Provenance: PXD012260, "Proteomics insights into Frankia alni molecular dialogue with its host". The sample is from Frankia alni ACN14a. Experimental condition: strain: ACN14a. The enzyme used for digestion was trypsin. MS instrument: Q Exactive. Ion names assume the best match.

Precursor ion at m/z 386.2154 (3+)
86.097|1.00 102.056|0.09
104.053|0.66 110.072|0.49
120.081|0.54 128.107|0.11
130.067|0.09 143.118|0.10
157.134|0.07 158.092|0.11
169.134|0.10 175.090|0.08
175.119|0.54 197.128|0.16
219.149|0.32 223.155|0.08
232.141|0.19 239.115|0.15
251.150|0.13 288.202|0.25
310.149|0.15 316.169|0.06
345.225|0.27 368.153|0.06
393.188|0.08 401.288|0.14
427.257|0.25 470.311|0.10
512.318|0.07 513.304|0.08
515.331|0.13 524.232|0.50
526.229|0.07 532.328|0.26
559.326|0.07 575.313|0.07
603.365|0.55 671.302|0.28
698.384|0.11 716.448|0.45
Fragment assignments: 175.119 y1 +R; 288.202 y2 +L; 401.288 y3 +L; 532.328 y4 +M; 603.365 y5 +A; 716.448 y6 +L; 427.257 y7++ +H; 513.304 y9++ +AT; 158.092 y1-NH3; 175.090 a2; 223.155 int. HL-CO; 239.115 int. TH; 251.150 int. HL; 310.149 int. ATH; 316.169 int. LAM; 86.097 L/I immonium; 104.053 M immonium; 110.072 H immonium
First choice: MATHLAMLLR, 99%
Mods: none | Precursor mass error: -1.1 ppm | Bonds covered: 8 of 9 | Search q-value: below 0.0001 | Species: Frankia alni | Neutral mass: 1155.624 Da